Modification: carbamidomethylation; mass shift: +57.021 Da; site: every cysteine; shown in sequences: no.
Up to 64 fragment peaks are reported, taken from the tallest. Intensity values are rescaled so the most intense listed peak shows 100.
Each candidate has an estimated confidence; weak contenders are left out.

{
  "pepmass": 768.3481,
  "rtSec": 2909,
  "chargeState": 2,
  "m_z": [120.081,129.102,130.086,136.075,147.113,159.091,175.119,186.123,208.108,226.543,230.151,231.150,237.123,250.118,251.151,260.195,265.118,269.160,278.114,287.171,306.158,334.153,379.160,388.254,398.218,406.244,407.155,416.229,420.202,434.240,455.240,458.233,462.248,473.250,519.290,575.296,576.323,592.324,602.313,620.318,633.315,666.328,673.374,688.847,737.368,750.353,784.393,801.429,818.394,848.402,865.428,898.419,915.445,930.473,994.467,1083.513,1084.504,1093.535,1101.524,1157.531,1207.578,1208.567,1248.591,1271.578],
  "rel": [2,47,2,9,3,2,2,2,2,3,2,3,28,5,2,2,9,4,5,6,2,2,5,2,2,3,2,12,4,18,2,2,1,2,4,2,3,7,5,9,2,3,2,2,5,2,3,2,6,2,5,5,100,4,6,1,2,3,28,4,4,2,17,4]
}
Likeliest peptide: TYNYEQAM(+15.99)MQLK
Estimated confidence: probable
Could also be: TYNYEQAMM(+15.99)QLK [outside chance]
The fragments leave the site open.
PTMs: oxidation on M8
Theoretical neutral mass: 1534.6796 Da
Error: +1.3 ppm
Bond coverage: 10 of 11
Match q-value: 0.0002
From protein: Methylthioribose-1-phosphate isomerase (mtnA, H9U9M0)
Protein positions: 79-90
Stretches of unproven order: T1-Y2
Assigned peaks (first sequence): 147.113 -> y1+, 260.195 -> y2+, 388.254 -> y3+, 519.290 -> y4+, 666.328 -> y5+, 737.368 -> y6+, 865.428 -> y7+, 994.467 -> y8+, 1157.531 -> y9+, 1271.578 -> y10+, 265.118 -> b2+, 379.160 -> b3+, 129.102 -> y1-H2O+, 130.086 -> y1-NH3+, 801.429 -> y7-CH4SO+, 848.402 -> y7-NH3+, 930.473 -> y8-CH4SO+, 1093.535 -> y9-CH4SO+, 1207.578 -> y10-CH4SO+, 237.123 -> a2+, 407.155 -> int(NYE), 136.075 -> immonium Y

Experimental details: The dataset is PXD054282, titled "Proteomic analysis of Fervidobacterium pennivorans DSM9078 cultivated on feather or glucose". The sample was prepared from Fervidobacterium pennivorans DSM 9078. Sample details: strain: DSM 9078; genome: CP003260. Digested with trypsin. Instrument used: Orbitrap Exploris 480.